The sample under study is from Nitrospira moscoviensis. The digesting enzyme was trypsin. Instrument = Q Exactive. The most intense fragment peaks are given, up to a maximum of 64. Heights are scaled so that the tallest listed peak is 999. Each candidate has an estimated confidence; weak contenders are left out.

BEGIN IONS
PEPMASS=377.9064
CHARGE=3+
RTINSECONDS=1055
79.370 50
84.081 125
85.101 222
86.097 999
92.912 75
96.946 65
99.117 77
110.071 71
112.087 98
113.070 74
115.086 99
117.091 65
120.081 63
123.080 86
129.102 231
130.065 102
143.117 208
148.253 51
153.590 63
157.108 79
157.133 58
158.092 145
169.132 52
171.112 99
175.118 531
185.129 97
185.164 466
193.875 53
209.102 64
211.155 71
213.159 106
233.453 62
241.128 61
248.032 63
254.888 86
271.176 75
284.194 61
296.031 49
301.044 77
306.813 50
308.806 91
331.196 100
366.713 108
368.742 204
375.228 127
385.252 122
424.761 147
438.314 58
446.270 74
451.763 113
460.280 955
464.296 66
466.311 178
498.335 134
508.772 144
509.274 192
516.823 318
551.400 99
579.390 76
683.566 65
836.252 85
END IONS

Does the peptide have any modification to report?
None.

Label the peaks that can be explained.
y1 +R (175.118), y3 +PL (385.252), y6^2+ +AHR (375.228), y7^2+ +V (424.761), y8^2+ +A (460.280), y9^2+ +L (516.823), b2 +VL (213.159), b3 +A (284.194), y1-H2O (157.108), y1-NH3 (158.092), y2-NH3 (271.176), y5-NH3^2+ (331.196), y6-NH3^2+ (366.713), y8-NH3^2+ (451.763), a2 (185.164), internal AV-CO (143.117), internal LA-CO (157.133), internal AV (171.112), internal LA (185.129), internal AH (209.102), immonium L/I (86.097), immonium H (110.071), immonium R-NH3 (112.087)

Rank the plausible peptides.
VLAVAHRPLR
How sure: 99%

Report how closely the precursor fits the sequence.
The calculated value is m/z 377.9085, and the resulting error is -5.5 ppm.

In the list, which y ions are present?
y1, y3, y6, y7, y8 and y9.

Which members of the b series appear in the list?
b2 and b3.